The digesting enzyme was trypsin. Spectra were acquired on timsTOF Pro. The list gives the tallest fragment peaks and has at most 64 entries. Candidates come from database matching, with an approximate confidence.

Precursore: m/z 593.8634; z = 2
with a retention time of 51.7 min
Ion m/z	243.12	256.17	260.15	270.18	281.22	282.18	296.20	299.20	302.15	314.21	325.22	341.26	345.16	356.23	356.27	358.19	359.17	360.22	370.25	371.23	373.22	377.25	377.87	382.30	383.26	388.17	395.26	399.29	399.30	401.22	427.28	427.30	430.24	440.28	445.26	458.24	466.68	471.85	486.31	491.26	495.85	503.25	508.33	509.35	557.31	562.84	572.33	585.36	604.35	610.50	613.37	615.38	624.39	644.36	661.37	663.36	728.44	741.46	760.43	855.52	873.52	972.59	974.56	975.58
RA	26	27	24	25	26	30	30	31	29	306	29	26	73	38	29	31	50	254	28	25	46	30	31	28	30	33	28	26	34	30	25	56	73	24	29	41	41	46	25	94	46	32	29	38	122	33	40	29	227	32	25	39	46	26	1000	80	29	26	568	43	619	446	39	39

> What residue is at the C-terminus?
Lysine, K.

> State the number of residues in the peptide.
It contains 12 residues.

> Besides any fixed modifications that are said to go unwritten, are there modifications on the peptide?
No modification to report.

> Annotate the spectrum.
internal LVG at 270.18; b3-H2O at 296.20; b3 at 314.21; internal GLMG at 359.17; y4 at 360.22; internal LVGL at 383.26; internal VGLM at 401.22; y5 at 491.26; y6 at 604.35; y7 at 661.37; y8 at 760.43; y9 at 873.52; y10 at 972.59

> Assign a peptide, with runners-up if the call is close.
TIVLVGLMGVGK
Probability correct: 0.99

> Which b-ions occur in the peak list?
b3.

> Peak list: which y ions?
y4, y5, y6, y7, y8, y9 and y10.

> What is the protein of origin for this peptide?
Shikimate kinase (aroK, B8H331), residues 33 to 44.

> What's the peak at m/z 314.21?
The annotation at m/z 314.21 is b3, which stands for the first 3 residues (TIV), charge 1+.